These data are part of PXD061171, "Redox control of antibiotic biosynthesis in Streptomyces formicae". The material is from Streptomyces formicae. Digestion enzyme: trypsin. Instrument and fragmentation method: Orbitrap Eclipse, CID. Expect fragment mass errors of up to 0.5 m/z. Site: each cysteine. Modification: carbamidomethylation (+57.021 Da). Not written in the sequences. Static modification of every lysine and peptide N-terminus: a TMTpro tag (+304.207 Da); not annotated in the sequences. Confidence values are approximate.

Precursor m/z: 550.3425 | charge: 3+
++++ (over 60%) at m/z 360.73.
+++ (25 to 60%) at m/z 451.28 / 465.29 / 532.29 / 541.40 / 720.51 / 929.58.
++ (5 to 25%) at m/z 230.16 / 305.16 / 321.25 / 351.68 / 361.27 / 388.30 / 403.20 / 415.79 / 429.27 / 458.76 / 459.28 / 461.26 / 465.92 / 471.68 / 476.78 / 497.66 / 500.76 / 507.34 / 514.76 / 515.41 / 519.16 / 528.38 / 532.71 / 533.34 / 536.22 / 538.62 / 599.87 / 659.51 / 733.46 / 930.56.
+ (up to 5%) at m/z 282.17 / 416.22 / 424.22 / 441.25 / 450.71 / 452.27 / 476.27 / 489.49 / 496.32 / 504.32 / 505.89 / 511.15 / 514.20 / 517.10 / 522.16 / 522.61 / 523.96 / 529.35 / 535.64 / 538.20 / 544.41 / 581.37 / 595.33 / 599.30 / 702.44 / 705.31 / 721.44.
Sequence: SLDIPVPATK (90%)
Modified residues: only the fixed ones
Calculated monoisotopic mass: 1648.0057 Da
Bonds covered: 5 of 9
Protein: Purple acid phosphatase/fibronectin domain protein (KY5_7861, A0A291QME8)
Organism: Streptomyces formicae
Order taken from the database: S1-D3, P7-T9
Explained peaks: 360.73 (y4++); 451.28 (y1); 929.58 (b6); 465.29 (b6++); 720.51 (y4); 415.79 (b5++); 599.87 (b9++); 733.46 (b4); 458.76 (y6++); 930.56 (b6 13C); 515.41 (y7++); 452.27 (y1 13C); 702.44 (y4-H2O); 721.44 (y4 13C)